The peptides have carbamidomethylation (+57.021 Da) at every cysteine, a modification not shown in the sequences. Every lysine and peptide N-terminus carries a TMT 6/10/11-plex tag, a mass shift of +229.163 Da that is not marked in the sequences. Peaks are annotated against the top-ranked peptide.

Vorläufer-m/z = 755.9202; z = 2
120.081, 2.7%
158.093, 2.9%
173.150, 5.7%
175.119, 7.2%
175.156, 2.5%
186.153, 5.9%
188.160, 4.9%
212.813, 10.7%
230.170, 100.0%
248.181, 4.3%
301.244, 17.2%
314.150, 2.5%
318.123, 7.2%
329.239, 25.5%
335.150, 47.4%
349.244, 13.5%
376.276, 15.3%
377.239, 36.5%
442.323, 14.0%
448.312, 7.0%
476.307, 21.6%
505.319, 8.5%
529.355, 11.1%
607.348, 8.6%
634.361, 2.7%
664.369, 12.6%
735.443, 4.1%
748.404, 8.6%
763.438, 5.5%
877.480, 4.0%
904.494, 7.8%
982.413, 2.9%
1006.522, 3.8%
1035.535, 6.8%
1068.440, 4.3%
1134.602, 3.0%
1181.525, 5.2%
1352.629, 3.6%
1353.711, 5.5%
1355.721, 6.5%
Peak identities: 120.081 -> Imm-F, 230.170 -> cleaved tag, 349.244 -> a1, 376.276 -> y1, 377.239 -> b1, 448.312 -> a2, 476.307 -> b2, 505.319 -> y2, 607.348 -> b3, 634.361 -> y3, 664.369 -> b4, 735.443 -> a5, 748.404 -> y4, 763.438 -> b5, 877.480 -> b6, 904.494 -> y6, 1006.522 -> b7, 1035.535 -> y7, 1134.602 -> y8
Candidates:
#1 FVMGVNEEK 99%
Modified residues: only the fixed ones; Cleavages seen: 8 of 8; From protein: glyceraldehyde-3-phosphate dehydrogenase (phosphorylating) (Gapdh, A0A075E2F3); Position in protein: 124-132; Order not fixed by the main ion series: none

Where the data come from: The biological material was derived from Eulimnogammarus verrucosus. Sample conditions: material: whole body; setting: lake littoral, field collected. The peptides result from digestion with trypsin. Acquisition instrument: Q Exactive HF. Processing: isotope clusters collapsed and converted to charge 1; other peaks left as measured.